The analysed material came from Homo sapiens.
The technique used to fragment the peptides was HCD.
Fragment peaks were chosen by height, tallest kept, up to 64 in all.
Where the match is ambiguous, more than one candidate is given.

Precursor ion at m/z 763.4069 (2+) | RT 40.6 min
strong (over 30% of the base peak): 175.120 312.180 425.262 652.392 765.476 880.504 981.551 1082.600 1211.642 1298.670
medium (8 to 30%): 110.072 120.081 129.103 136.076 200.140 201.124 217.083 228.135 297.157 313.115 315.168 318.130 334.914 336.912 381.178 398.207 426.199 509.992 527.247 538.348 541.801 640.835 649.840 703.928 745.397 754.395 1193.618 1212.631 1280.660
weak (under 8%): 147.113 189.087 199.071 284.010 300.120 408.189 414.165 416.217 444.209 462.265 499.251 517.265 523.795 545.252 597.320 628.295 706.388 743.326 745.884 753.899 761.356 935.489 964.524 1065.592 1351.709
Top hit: GGISETTDLNLLHR, probability 0.99
Precursor mass error: +6.3 ppm; Source protein: Serine/threonine-protein phosphatase with EF-hands 1 (PPEF1, O14829); Observed mass: 1524.799 Da; Stretches of unproven order: none
Marked peaks: 175.120 -> y1, 312.180 -> y2, 425.262 -> y3, 538.348 -> y4, 652.392 -> y5, 765.476 -> y6, 880.504 -> y7, 981.551 -> y8, 1082.600 -> y9, 541.801 -> y9++, 1211.642 -> y10, 1298.670 -> y11, 649.840 -> y11++, 706.388 -> y12++, 228.135 -> b3, 315.168 -> b4, 444.209 -> b5, 964.524 -> y8-NH3, 597.320 -> y10-H2O++, 1280.660 -> y11-H2O, 640.835 -> y11-H2O++, 297.157 -> b4-H2O, 426.199 -> b5-H2O, 527.247 -> b6-H2O, 628.295 -> b7-H2O, 743.326 -> b8-H2O, 200.140 -> a3, 416.217 -> a5, 754.395 -> precursor-H2O++, 189.087 -> SE-CO internal, 199.071 -> SE-H2O internal, 201.124 -> IS internal, 217.083 -> SE internal, 300.120 -> SET-H2O internal, 318.130 -> SET internal, 110.072 -> immonium H